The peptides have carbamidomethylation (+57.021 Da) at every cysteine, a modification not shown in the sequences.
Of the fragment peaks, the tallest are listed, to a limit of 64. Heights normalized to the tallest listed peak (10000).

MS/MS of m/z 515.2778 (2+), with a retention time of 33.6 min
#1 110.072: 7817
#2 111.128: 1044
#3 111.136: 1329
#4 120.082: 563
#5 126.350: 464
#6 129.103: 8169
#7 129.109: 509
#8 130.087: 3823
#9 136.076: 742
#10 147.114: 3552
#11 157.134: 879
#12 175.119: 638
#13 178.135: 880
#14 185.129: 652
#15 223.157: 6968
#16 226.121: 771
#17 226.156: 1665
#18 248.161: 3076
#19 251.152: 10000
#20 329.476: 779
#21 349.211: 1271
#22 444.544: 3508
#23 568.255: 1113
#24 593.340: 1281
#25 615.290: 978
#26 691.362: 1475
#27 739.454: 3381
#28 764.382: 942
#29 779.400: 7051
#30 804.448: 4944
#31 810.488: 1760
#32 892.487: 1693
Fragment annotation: [(147.114, "y1"), (248.161, "y2"), (349.211, "y3"), (593.340, "y5"), (779.400, "y7"), (892.487, "y8"), (251.152, "b2"), (568.255, "b5"), (129.103, "y1-H2O"), (130.087, "y1-NH3"), (764.382, "b7-H2O"), (223.157, "a2"), (157.134, "internal LA-CO"), (185.129, "internal LA"), (110.072, "immonium H")]
Best candidate: HLADMLTTK - firm, 99%
Elemental formula: C44H76N12O14S | Calculated mass: 1028.5325 Da | Mass error: +8.3 ppm | Intensity explained: 70% | Bonds covered: 7 of 8 | Species: Homo sapiens | Order not fixed by the main ion series: A3-D4

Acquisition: The specimen is from Homo sapiens. The protease here was trypsin. The fragments were produced by HCD.